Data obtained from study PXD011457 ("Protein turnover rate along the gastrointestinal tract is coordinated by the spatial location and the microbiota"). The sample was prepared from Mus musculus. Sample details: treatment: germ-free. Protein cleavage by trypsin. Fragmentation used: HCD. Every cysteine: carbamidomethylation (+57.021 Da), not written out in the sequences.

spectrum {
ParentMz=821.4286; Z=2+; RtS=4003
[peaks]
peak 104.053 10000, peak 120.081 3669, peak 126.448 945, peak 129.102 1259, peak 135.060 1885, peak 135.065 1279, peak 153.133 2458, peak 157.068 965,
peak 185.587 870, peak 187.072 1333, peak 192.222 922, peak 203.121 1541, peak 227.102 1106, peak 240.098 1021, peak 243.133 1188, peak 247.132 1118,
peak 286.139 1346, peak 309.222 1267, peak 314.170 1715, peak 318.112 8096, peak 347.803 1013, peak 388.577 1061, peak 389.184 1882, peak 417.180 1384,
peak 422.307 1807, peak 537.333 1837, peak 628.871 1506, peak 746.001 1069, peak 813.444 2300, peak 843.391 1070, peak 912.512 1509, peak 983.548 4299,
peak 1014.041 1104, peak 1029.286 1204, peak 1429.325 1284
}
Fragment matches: imm. M at 104.053, b3 at 318.112, y9 at 983.548, imm. F at 120.081, y1 at 153.133, y7 at 813.444, a4 at 389.184, y5 at 537.333, y4 at 422.307, internal IEA at 314.170, y8 at 912.512, b4 at 417.180, internal DLG at 286.139, b2 at 187.072, y3 at 309.222, internal IE at 243.133
Putative peptide: ADMVIEAVFEDLGVK(+6)
ID confidence: 99%
Modified residues: a heavy SILAC label on K15; Precursor mass error: -0.0 ppm; Explained intensity: 67%; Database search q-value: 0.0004; Protein match: Trifunctional enzyme subunit alpha, mitochondrial (Hadha, Q8BMS1); Protein positions: 441-455; Stretches of unproven order: A1-D2, I5-E6, F9-E10, G13-V14